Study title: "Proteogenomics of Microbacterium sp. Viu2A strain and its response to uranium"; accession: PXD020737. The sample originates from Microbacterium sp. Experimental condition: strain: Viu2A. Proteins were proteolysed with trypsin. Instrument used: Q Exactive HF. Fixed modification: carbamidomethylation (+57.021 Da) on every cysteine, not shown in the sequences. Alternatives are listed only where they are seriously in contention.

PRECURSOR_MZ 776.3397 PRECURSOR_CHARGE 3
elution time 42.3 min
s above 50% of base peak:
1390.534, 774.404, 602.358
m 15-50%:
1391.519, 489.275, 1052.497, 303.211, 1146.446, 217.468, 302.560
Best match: [+42.0106]-SDVSRQDSNDEDYGDLGEKR, probability 90%
Modified residues: acetylation on the N-terminus
Bonds covered: 7 of 19
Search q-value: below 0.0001
Observed mass: 2325.997 Da
Order not shown by the fragments: S1-D10, G14-D15, G17-E18, K19-R20
Interpreted peaks: y2 = 303.211 | y4 = 489.275 | y5 = 602.358 | y7 = 774.404 | y9 = 1052.497 | b10 = 1146.446 | b12 = 1390.534